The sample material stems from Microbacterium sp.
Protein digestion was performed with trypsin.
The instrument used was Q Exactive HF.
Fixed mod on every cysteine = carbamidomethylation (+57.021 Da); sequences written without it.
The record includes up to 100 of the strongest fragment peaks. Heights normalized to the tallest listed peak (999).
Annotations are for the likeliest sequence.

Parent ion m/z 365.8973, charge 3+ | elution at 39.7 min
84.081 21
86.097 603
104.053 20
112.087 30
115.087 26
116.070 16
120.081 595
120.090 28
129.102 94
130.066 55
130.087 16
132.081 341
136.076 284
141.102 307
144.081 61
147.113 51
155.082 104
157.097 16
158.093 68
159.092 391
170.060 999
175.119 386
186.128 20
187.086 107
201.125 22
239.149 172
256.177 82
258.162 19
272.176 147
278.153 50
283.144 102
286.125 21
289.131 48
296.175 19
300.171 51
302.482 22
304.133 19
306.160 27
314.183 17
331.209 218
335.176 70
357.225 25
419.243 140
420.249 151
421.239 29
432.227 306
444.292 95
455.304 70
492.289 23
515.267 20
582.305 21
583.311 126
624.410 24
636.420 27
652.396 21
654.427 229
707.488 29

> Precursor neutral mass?
1094.670 Da, the result of (m/z minus 1.00728) times 3.

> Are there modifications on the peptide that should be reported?
No, none to report.

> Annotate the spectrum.
86.097 is imm(L/I) | 112.087 is imm(R-NH3) | 158.093 is y1-NH3+ | 159.092 is imm(W) | 175.119 is y1+ | 256.177 is y2-H2O+ | 258.162 is a2+ | 314.183 is y3-NH3+ | 331.209 is y3+ | 444.292 is y4+ | 455.304 is y8++ | 652.396 is b5+ | 654.427 is y6+

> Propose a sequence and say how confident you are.
WVRPLLGVR
How sure: very high, 99%
Runners-up: none in contention

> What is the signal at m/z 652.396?
mz=652.396; ion=b5+; description=the first 5 residues (WVRPL), charge 1+

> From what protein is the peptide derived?
tRNA lysidine(34) synthetase TilS (tilS, A0ACD4B7V4, Microbacterium maritypicum), residues 165 to 173.

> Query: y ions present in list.
y1, y3, y4, y6 and y8.

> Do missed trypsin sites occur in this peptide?
No site was missed.